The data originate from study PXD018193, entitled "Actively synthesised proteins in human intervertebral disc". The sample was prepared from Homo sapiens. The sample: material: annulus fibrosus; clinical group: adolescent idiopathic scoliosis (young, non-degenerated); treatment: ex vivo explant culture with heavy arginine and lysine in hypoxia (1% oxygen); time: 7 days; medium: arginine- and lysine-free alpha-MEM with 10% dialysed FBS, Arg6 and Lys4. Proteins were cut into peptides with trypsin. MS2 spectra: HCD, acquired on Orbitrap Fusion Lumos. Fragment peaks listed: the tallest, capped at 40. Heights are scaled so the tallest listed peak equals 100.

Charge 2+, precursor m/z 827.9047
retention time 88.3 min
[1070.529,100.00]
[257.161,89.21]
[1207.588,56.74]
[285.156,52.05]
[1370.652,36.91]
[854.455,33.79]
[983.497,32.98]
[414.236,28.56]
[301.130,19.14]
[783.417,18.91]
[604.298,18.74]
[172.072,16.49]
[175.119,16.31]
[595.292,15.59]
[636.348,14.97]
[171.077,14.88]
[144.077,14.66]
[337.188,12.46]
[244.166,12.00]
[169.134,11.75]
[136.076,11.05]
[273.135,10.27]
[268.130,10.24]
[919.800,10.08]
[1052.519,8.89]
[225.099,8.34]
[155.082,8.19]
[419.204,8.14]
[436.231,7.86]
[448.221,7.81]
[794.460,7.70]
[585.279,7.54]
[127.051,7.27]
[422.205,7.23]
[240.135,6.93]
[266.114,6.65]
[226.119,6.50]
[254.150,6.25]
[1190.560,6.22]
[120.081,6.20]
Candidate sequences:
1. (+57.02)-NLYHSEAFSINFR	0.90
Mods: carbamidomethylation on the N-terminus
Formula: C75H107N21O22
Calculated monoisotopic mass: 1653.7900 Da
Source protein: Alpha-1-antiproteinase (SERPINA1, P34955)
Protein's organism: Bos taurus
Order not shown by the fragments: S9-I10, N11-F12
Ion assignments:
F immonium	120.08
Y immonium	136.08
a1	144.08
b1	172.07
y1	175.12
internal-HS	225.10
a2	257.16
b2-NH3	268.13
internal-YH-CO	273.14
b2	285.16
internal-YH	301.13
y3-NH3	419.20
y3	436.23
b3	448.22
b4	585.28
y10-H2O^2	595.29
y10^2	604.30
y5	636.35
y6	783.42
y7	854.46
y8	983.50
y9-H2O	1052.52
y9	1070.53
y10-NH3	1190.56
y10	1207.59
y11	1370.65